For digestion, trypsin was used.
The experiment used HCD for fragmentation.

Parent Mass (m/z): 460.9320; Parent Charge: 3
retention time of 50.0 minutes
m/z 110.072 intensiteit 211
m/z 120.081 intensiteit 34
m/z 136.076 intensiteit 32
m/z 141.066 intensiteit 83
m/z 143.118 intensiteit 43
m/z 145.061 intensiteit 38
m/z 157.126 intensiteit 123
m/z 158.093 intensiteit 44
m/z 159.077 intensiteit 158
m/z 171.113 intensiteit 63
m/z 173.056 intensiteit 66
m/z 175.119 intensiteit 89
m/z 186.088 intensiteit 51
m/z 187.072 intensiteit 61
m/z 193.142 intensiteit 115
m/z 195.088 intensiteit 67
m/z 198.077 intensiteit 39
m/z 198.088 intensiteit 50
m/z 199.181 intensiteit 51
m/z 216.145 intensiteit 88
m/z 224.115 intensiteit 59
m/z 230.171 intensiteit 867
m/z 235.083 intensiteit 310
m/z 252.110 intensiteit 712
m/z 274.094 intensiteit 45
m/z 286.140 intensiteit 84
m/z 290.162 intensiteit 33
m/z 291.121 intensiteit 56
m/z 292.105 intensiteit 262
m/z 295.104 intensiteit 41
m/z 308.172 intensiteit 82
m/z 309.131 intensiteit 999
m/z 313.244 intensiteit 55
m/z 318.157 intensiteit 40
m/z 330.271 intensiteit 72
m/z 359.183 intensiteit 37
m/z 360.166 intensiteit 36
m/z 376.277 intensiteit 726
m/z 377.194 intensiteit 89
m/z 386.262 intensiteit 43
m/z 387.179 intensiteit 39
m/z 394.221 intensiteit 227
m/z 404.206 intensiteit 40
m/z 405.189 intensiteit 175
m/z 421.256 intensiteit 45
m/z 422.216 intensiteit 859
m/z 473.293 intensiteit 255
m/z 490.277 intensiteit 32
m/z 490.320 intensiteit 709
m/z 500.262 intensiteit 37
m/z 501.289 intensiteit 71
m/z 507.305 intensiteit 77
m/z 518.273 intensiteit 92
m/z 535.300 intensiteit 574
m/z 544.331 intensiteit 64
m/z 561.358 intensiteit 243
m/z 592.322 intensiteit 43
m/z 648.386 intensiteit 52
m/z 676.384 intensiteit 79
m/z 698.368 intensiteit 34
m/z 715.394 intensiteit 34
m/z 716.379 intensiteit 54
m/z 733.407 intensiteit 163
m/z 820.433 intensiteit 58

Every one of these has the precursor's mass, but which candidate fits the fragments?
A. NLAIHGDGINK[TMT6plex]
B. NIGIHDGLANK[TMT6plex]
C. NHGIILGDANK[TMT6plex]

C, sequence NHGIILGDANK[TMT6plex].

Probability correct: 0.99
Explained peaks: 376.277 [y1+], 490.320 [y2+], 561.358 [y3+], 676.384 [y4+], 733.407 [y5+], 252.110 [b2+], 309.131 [b3+], 422.216 [b4+], 535.300 [b5+], 648.386 [b6+], 820.433 [b8+], 473.293 [y2-NH3+], 544.331 [y3-NH3+], 715.394 [y5-H2O+], 716.379 [y5-NH3+], 235.083 [b2-NH3+], 291.121 [b3-H2O+], 292.105 [b3-NH3+], 404.206 [b4-H2O+], 405.189 [b4-NH3+], 518.273 [b5-NH3+], 224.115 [a2+], 394.221 [a4+], 507.305 [a5+], 143.118 [int. GI-CO], 145.061 [int. GD-CO], 158.093 [int. AN-CO], 159.077 [int. DA-CO], 171.113 [int. GI], 173.056 [int. GD], 186.088 [int. AN], 187.072 [int. DA], 195.088 [int. HG], 286.140 [int. LGD], 308.172 [int. HGI], 421.256 [int. HGII], 110.072 [Imm-H], 230.171 [whole tag]